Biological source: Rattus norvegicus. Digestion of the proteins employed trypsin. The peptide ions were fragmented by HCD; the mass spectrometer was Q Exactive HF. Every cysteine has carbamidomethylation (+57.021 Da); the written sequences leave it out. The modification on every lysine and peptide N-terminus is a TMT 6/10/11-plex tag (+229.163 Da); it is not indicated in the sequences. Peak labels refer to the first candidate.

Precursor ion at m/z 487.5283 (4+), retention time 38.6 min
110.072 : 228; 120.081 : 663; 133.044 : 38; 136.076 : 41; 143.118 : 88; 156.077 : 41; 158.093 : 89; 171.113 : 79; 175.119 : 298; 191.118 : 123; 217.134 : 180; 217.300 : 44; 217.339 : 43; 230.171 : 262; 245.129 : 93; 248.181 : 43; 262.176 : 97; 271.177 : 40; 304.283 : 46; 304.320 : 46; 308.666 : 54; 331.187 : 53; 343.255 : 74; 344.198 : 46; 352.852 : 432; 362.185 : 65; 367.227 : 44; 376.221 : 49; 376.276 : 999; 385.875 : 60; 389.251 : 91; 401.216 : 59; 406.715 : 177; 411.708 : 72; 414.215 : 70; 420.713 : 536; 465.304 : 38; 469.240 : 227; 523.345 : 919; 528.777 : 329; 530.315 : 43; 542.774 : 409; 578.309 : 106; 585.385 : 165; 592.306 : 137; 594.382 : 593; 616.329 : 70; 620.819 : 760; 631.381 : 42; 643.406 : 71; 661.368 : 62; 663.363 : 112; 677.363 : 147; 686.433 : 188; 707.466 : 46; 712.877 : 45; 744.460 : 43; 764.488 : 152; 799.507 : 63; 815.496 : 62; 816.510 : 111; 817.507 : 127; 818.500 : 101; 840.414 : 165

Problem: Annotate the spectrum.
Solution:
y_1 376.276
y_2 523.345
y_2++ 262.176
y_3 594.382
y_4 707.466
y_5 764.488
b_3 616.329
b_3++ 308.666
b_5 840.414
b_5++ 420.713
b_6++ 469.240
b_7++ 542.774
b_7+++ 362.185
b_8++ 592.306
b_9++ 620.819
b_9+++ 414.215
b_10++ 677.363
b_11++ 712.877
b_5-H2O++ 411.708
internal-GL-CO 143.118
internal-GL 171.113
internal-PF-CO 217.134
internal-PF 245.129
internal-PFV 344.198
internal-PFVG 401.216
immonium H 110.072
immonium F 120.081
tag ion 230.171

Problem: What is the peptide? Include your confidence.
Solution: RDDSHPFVGLAFK (prob. 0.99)